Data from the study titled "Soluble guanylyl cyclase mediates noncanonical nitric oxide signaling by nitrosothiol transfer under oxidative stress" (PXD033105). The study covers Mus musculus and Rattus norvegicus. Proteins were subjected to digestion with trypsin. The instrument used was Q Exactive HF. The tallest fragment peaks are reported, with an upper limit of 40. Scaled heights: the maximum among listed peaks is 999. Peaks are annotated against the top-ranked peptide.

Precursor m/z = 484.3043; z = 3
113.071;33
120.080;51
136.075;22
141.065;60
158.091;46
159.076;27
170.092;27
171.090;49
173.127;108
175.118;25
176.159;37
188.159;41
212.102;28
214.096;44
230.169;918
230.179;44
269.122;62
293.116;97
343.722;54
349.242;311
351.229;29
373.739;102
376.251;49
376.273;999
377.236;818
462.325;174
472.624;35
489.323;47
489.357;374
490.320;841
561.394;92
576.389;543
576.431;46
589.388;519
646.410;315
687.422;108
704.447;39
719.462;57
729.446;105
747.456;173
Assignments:
376.273	y1 +K(tmt)
489.357	y2 +L
576.389	y3 +S
704.447	y4 +Q
377.236	b1 +(tmt)-F
490.320	b2 +L
589.388	b3 +V
646.410	b4 +G
747.456	b5 +T
687.422	y4-NH3
343.722	y4-H2O++
729.446	b5-H2O
349.242	a1
462.325	a2
561.394	a3
719.462	a5
141.065	internal GT-H2O
159.076	internal GT
120.080	F immonium
230.169	whole tag
Sequence: (tmt)-FLVGTQSLK(tmt)
Est. probability: 99%
PTMs: a TMT 6/10/11-plex tag on the N-terminus and a TMT 6/10/11-plex tag on K9 | Chemical formula: C62[13C]8H117N13[15N]2O17 | Calculated monoisotopic mass: 1449.8961 Da | Share of listed intensity explained: 87% | Bonds covered: 8 of 8 | Residues whose order the peaks leave open: none